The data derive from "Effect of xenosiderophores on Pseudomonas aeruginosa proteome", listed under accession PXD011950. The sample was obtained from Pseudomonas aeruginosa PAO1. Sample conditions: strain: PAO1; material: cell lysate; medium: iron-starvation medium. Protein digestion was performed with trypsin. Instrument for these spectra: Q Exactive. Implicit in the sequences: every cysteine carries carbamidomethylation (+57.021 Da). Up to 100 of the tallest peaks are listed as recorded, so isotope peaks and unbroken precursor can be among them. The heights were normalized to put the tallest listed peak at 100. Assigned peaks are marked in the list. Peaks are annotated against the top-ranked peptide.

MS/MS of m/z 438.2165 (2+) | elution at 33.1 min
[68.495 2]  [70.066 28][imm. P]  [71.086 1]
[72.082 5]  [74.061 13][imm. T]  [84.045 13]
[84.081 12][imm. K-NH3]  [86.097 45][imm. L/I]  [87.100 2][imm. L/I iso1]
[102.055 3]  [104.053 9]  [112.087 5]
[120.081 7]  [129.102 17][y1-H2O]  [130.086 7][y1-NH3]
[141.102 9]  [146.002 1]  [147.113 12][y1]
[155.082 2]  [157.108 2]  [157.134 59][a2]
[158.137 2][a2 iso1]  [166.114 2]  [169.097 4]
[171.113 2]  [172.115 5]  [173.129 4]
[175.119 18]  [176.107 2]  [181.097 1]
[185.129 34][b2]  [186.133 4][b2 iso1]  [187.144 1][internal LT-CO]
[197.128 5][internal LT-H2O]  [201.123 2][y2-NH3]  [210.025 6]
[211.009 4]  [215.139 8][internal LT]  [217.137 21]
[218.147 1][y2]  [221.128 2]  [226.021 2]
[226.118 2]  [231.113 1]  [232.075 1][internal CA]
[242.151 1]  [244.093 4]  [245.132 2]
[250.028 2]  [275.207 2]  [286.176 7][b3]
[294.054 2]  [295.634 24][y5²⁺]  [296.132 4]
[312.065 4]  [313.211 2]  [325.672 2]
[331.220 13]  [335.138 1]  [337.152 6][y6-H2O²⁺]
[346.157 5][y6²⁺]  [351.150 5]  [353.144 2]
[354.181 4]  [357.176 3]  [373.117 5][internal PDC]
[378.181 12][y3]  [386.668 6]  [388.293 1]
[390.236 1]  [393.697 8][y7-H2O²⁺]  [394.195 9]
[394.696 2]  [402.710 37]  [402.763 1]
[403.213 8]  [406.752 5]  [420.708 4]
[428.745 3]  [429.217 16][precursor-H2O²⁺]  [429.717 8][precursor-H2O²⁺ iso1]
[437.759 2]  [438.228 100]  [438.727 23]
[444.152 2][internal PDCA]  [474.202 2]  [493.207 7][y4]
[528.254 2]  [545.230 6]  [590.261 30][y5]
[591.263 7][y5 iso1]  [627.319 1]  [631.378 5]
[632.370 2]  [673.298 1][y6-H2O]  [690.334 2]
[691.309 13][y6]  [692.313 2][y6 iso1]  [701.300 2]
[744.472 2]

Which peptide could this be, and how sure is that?
1. ALTPDCAK 0.99

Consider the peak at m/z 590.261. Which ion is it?
That peak, m/z 590.261, is y5: the last 5 residues (PDCAK), charge 1+.

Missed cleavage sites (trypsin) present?
Missed sites: 0.

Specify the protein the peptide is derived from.
Cell division protein ZapE (zapE, Q9HVX7), residues 230 to 237.

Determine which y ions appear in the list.
y1, y2, y3, y4, y5 and y6.